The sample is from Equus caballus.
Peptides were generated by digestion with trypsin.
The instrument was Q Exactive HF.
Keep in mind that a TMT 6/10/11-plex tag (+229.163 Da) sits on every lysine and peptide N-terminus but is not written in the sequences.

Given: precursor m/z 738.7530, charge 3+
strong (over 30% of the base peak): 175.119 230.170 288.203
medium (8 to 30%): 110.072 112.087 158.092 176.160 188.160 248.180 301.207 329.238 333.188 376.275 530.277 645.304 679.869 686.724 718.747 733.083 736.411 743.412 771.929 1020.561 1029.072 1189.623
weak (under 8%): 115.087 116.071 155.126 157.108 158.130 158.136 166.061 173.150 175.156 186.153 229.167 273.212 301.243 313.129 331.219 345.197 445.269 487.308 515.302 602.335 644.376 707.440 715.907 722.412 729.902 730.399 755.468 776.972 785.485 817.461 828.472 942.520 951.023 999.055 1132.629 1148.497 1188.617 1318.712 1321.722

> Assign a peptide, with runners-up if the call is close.
ANDDLKENIAIVERR
Estimated confidence: 0.99

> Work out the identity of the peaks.
y(1): 175.119
tag ion: 230.170
b(4): 645.304
b(10)²⁺: 771.929
b(3): 530.277
p-NH3³⁺: 733.083
b(8)²⁺: 679.869
y(1)-NH3: 158.092
b(1): 301.207
b(9)²⁺: 736.411
Imm-R-NH3: 112.087
a(1): 273.212
y(2): 331.219
y(11)²⁺: 785.485
b(11)²⁺: 828.472
y(1)-H2O: 157.108
b(13)²⁺: 942.520
y(11)-NH3²⁺: 776.972

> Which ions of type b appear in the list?
b1, b3, b4, b8, b9, b10, b11 and b13.

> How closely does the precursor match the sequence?
Using the theoretical m/z of 738.7584, one obtains an error of -7.3 ppm.